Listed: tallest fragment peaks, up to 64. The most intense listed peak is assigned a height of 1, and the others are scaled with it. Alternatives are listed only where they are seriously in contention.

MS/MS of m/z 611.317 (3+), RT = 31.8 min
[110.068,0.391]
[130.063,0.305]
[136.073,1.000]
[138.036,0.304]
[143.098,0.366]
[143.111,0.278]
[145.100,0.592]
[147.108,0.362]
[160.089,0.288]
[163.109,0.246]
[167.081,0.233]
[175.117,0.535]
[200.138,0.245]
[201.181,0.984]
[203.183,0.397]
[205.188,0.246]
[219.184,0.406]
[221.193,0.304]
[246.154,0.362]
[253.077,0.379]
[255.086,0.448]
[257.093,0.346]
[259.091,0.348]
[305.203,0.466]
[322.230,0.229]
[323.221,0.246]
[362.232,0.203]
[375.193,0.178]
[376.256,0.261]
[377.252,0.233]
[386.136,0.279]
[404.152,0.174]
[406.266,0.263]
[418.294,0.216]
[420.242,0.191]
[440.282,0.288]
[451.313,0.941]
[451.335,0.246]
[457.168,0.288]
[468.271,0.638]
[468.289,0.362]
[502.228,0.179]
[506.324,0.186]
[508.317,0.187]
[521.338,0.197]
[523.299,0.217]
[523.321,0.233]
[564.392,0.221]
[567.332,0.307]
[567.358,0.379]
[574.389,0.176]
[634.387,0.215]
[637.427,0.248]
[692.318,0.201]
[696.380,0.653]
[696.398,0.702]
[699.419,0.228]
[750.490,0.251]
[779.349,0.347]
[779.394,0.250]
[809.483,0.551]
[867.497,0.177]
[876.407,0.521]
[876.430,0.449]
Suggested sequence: (+304.21)-YVELFPSTTDEAR [very high]
PTMs: an iTRAQ 8-plex tag on the N-terminus; Molecular formula: C75[13C]7H126N19[15N]O27; Bond coverage: 10 of 12; Neutral mass: 1830.929 Da
Labelled peaks:
| m/z | ion |
|---|---|
| 175.117 | y1 |
| 246.154 | y2 |
| 375.193 | y3 |
| 692.318 | y6 |
| 779.349 | y7 |
| 876.407 | y8 |
| 468.271 | b1 |
| 567.332 | b2 |
| 696.380 | b3 |
| 809.483 | b4 |
| 440.282 | a1 |
| 136.073 | immonium Y |

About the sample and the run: Origin (species): Arachis hypogaea. Sample conditions: run type: fraction series; material: shell; extract: high-pH reversed-phase peptide fraction; itraq channels: mixed treatment conditions. The protein sample was treated with trypsin for digestion. Spectrometer: TripleTOF 5600.